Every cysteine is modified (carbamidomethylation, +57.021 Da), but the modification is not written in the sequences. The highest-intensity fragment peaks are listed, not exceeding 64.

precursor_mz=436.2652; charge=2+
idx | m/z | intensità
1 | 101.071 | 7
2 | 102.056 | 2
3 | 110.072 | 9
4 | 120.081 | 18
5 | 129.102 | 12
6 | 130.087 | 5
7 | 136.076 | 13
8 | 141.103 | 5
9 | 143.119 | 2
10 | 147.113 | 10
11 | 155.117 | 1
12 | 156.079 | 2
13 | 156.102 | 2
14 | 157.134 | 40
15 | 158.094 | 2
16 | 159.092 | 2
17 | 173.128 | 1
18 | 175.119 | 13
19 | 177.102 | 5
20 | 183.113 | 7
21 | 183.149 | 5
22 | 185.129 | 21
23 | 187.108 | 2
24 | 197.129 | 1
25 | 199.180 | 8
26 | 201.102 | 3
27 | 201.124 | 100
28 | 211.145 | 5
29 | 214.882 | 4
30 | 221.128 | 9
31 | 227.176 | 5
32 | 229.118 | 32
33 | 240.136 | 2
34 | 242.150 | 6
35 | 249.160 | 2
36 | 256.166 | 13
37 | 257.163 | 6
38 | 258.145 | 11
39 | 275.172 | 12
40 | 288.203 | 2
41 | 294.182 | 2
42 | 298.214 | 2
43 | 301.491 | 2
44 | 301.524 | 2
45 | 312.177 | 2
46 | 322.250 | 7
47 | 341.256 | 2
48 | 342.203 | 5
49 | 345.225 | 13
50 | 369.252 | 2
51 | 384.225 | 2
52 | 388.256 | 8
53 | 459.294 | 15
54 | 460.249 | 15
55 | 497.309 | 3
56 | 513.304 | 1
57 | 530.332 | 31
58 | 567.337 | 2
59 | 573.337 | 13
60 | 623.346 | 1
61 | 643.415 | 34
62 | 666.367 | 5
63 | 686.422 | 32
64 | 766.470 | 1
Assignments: [(147.113, "y1 +K"), (275.172, "y2 +Q"), (388.256, "y3 +L"), (459.294, "y4 +A"), (530.332, "y5 +A"), (643.415, "y6 +L"), (229.118, "b2 +DL"), (342.203, "b3 +L"), (129.102, "y1-H2O"), (130.087, "y1-NH3"), (257.163, "y2-H2O"), (258.145, "y2-NH3"), (513.304, "y5-NH3"), (201.124, "a2"), (157.134, "int(LA-CO)"), (185.129, "int(LA)"), (199.180, "int(LL-CO)"), (227.176, "int(LL)"), (242.150, "int(LQ)"), (256.166, "int(LAA)"), (298.214, "int(LLA)"), (369.252, "int(LLAA)"), (384.225, "int(AALQ)"), (101.071, "imm(Q)")]
Proposed peptide: DLLAALQK - high
Formula: C39H70N10O12

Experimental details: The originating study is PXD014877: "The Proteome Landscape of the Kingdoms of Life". Recorded for this sample: organism: Gallus gallus; fraction: high-pH fraction 7. Proteins were proteolysed with trypsin. Fragmentation by HCD; spectra measured on Q Exactive.